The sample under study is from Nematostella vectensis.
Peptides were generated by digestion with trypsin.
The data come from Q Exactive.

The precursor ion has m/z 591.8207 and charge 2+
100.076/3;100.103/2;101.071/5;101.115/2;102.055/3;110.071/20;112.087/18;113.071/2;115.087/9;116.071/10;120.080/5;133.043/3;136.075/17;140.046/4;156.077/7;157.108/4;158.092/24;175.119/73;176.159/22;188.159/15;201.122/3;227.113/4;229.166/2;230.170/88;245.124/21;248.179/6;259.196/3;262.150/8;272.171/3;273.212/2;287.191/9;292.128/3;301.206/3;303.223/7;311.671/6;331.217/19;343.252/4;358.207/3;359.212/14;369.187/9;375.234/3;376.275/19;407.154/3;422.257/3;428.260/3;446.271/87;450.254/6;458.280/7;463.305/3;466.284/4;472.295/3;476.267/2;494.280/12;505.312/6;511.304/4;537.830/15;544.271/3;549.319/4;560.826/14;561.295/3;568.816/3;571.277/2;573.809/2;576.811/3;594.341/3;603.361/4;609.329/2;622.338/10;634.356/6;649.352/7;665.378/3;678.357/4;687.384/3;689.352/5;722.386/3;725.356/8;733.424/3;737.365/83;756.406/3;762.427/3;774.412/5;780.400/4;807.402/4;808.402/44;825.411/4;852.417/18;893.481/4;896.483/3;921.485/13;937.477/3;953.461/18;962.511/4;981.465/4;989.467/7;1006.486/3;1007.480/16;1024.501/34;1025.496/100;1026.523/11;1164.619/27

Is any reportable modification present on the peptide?
Yes. The peptide carries the following: a TMT 6/10/11-plex tag on the N-terminus.

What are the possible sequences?
(tmt)-TYQDALSR - confident, 99%

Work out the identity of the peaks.
  175.12 y1+
  262.15 y2+
  375.23 y3+
  446.27 y4+
  561.30 y5+
  689.35 y6+
  852.42 y7+
  331.22 b1+
  494.28 b2+
  622.34 b3+
  737.37 b4+
  808.40 b5+
  921.49 b6+
  157.11 y1-H2O+
  158.09 y1-NH3+
  245.12 y2-NH3+
  358.21 y3-NH3+
  428.26 y4-H2O+
  544.27 y5-NH3+
  476.27 b2-H2O+
  303.22 a1+
  466.28 a2+
  594.34 a3+
  201.12 int(LS)
  292.13 int(YQ)
  407.15 int(YQD)
  101.07 Q immonium
  112.09 R-NH3 immonium
  136.08 Y immonium
  230.17 cleaved tag